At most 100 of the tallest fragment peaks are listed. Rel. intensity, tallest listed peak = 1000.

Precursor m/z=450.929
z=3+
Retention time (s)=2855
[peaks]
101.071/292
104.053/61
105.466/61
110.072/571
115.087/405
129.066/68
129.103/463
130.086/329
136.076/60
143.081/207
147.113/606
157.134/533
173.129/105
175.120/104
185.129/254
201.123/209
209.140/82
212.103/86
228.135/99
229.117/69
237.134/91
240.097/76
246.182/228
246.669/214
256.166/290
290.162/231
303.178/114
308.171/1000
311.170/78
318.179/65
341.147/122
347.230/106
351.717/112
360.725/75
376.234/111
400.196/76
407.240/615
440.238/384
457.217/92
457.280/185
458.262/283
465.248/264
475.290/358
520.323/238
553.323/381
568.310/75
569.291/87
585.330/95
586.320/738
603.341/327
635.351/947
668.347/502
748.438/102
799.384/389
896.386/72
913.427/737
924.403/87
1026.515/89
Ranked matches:
1) GIHVIDLQQTVK - 99%
Modifications: none
Formula: C60H103N17O18
Calculated monoisotopic mass: 1349.7667 Da
Share of listed intensity explained: 58%
Backbone bonds with an ion: 9 of 11
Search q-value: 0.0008
Termini: one end was not made by the enzyme
Order taken from the database: G1-H3
Fragment assignments:
* 101.071 = imm. Q
* 110.072 = imm. H
* 129.103 = y(1)-H2O
* 130.086 = y(1)-NH3
* 147.113 = y(1)
* 173.129 = internal-TV-CO
* 201.123 = internal-TV
* 209.140 = internal-HV-CO
* 229.117 = internal-ID
* 237.134 = internal-HV
* 246.182 = y(2)
* 290.162 = b(3)-H2O
* 308.171 = b(3)
* 318.179 = b(6)²⁺
* 347.230 = y(3)
* 407.240 = b(4)
* 457.280 = y(4)-H2O
* 458.262 = y(4)-NH3
* 465.248 = internal-HVID
* 475.290 = y(4)
* 520.323 = b(5)
* 585.330 = y(5)-H2O
* 586.320 = y(5)-NH3
* 603.341 = y(5)
* 635.351 = b(6)
* 748.438 = b(7)

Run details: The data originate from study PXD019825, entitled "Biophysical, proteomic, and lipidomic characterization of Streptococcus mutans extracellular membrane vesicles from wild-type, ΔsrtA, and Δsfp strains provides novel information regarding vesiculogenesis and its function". Sampled organism(s): Streptococcus mutans serotype C. Conditions of this sample: material: cytoplasmic membrane; medium: Terleckyj defined medium; genotype: srtA deletion. The protease used was trypsin. Mass spectrometer: Q Exactive HF.